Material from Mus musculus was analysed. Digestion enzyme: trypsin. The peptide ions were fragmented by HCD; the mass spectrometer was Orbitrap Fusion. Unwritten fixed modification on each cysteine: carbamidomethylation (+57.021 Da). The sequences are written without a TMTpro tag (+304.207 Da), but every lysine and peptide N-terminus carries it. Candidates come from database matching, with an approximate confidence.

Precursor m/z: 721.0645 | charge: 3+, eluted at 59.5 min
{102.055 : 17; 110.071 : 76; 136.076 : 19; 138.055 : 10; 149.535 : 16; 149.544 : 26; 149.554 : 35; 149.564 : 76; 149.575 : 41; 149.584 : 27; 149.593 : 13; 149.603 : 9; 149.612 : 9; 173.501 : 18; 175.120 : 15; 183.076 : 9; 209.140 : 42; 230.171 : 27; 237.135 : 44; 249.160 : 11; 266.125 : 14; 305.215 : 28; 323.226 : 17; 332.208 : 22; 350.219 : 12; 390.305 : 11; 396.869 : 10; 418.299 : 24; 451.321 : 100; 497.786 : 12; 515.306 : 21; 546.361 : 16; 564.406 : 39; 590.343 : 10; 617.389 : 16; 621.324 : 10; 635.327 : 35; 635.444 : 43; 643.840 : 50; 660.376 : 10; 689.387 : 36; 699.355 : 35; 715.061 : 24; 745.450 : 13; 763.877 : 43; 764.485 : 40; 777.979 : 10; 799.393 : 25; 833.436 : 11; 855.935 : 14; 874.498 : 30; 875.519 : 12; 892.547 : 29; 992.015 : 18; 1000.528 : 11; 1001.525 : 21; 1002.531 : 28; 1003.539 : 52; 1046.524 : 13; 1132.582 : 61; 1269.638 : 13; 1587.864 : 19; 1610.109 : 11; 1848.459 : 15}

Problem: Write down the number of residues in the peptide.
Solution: Residue count: 13.

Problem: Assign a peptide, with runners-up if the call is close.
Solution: LQAQEEEHQEALK (confident, 99%)

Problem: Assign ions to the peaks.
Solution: y1 +K 451.321, y2 +L 564.406, y3 +A 635.444, y4 +E 764.485, y5 +Q 892.547, y6^2 +H 515.306, b1 +L 418.299, b2 +Q 546.361, b4 +AQ 745.450, b5 +E 874.498, b6 +E 1003.539, b7 +E 1132.582, b8 +H 1269.638, b8^2 635.327, b9^2 +Q 699.355, b10^2 +E 763.877, b11^2 +A 799.393, b12^2 +L 855.935, y5-NH3 875.519, a1 390.305, p-H2O^3 715.061, int. HQ 266.125, imm(E) 102.055, imm(H) 110.071, whole tag 305.215

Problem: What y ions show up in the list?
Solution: y1, y2, y3, y4, y5 and y6.